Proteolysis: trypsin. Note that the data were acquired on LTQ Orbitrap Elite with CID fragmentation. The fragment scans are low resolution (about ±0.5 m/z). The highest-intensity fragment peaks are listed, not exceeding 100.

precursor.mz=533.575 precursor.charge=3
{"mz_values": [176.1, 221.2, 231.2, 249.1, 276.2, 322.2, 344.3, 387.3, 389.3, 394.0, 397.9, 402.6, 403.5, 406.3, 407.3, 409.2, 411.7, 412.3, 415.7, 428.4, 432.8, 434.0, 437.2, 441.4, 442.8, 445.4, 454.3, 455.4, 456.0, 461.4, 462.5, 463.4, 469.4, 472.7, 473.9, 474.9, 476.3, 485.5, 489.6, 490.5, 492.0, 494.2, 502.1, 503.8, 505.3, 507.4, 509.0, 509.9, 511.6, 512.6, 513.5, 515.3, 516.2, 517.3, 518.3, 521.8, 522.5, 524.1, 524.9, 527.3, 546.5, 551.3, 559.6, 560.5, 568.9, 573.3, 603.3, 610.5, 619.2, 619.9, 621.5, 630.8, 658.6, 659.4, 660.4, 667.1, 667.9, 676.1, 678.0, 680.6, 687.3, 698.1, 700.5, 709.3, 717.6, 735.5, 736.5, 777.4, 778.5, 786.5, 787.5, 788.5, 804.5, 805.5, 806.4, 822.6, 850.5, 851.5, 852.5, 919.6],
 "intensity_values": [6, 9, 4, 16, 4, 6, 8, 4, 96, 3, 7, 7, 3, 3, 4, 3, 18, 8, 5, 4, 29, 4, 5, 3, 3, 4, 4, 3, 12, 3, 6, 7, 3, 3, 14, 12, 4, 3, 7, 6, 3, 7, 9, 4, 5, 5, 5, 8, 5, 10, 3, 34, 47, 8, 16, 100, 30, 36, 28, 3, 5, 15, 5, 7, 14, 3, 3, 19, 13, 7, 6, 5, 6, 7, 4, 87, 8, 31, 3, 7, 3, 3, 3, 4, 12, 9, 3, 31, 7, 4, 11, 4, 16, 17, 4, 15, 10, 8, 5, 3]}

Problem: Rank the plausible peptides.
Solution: FTLTTGNSPENDM(ox)R, probability 0.99

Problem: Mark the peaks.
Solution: 389.3: y6++, 667.1: y12-H2O++, 516.2: b10-H2O++, 676.1: y12++, 777.4: y6, 432.8: y7++, 610.5: y11-H2O++, 411.7: b8++, 804.5: b8-H2O, 249.1: b2, 518.3: y9++, 551.3: y4, 822.6: b8, 568.9: y10++, 619.2: y11++, 735.5: b7, 221.2: a2, 344.3: b3-H2O, 463.4: b4, 778.5: y6 isotope, 322.2: y2, 621.5: b6, 437.2: y3, 736.5: b7 isotope, 919.6: b9

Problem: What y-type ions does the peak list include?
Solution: y2, y3, y4, y6, y7, y9, y10, y11 and y12.

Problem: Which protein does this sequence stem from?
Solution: valine--tRNA ligase (valS_2, A0A381KJY2), residues 234 to 247.